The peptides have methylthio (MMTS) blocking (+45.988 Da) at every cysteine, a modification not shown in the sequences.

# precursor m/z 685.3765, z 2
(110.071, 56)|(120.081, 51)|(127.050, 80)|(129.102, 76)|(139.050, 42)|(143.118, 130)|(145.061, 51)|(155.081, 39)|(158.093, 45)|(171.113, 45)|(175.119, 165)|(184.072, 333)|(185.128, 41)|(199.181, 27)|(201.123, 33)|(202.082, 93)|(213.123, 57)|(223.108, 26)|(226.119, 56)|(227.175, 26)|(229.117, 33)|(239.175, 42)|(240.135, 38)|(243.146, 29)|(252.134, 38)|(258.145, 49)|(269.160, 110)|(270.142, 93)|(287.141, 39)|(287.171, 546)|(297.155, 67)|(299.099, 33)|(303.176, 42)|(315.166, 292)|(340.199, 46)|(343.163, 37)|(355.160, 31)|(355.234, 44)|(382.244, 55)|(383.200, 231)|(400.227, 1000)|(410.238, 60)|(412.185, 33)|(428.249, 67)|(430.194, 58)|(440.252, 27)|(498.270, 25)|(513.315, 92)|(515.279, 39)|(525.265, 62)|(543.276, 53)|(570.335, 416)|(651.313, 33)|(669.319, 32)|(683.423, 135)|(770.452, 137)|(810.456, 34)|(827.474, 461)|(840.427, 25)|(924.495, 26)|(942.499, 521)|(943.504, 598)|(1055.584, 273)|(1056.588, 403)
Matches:
* GSGLIDGSIGIPGAR (99%)
Mods: none; Theoretical neutral mass: 1368.7361 Da; Intensity explained: 80%; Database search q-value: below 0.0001; Observed mass: 1368.738 Da; Residues the ladder does not order: G1-S2, G13-A14
Peak assignments:
127.05 b2-H2O
143.12 internal GL-CO
145.06 b2
155.08 internal PG
158.09 y1-NH3
171.11 internal GL
175.12 y1
184.07 b3-H2O
199.18 internal LI-CO
201.12 internal SI
202.08 b3
226.12 internal PGA
227.18 internal LI
229.12 internal ID
240.14 internal SGL-H2O
258.15 internal SGL
287.17 a4
297.16 b4-H2O
303.18 y3
315.17 b4
383.20 y4-NH3
400.23 y4
410.24 b5-H2O
428.25 b5
513.32 y5
515.28 a6
525.27 b6-H2O
543.28 b6
570.34 y6
669.32 b8-H2O
683.42 y7
770.45 y8
827.47 y9
924.50 y10-H2O
942.50 y10
943.50 y10 isotope
1055.58 y11

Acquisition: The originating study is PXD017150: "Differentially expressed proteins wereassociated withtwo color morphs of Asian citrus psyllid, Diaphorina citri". This one is from Diaphorina citri. Protein digestion was performed with trypsin. The spectra were recorded on Q Exactive.